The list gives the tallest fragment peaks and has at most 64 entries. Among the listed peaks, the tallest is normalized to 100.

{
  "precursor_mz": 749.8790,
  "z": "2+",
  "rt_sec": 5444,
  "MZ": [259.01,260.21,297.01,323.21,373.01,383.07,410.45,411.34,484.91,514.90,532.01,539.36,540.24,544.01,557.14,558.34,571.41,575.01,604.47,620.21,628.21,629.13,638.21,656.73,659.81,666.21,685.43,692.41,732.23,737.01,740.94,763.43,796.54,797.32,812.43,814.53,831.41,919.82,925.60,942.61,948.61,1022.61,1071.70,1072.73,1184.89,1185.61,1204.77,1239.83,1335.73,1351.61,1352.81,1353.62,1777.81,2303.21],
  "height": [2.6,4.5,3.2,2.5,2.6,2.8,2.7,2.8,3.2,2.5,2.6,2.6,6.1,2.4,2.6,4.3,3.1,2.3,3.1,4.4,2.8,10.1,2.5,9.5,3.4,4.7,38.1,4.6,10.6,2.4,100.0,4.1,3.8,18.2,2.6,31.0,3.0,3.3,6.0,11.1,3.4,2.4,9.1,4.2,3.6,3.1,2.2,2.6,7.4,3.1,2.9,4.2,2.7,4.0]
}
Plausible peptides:
* QDALEQEPQSLLK (prob. 0.99)
Mods: none; Chemical formula: C64H107N17O24; Matched intensity: 66%; Stretches of unproven order: Q1-A3, E7-L11, L12-K13
Fragment matches: 740.94: parent-H2O^2, 685.43: y(6) or b(6), 814.53: y(7), 797.32: b(7)-NH3, 942.61: y(8), 1071.70: y(9), 1335.73: b(12)-NH3, 540.24: b(5)-NH3, 925.60: y(8)-NH3, 260.21: y(2), 1072.73: y(9) isotope, 1184.89: y(10), 571.41: y(5)-NH3, 411.34: b(4)-NH3, 410.45: b(4)-H2O, 1239.83: b(11), 539.36: b(5)-H2O, 1022.61: b(9)-NH3

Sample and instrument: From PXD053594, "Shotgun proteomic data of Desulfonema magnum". Material from Desulfonema magnum str. Montpellier was analysed. Proteins were subjected to digestion with trypsin. Data were collected on Bruker Daltonics amaZon series. Fragment m/z values are accurate only to about 0.5.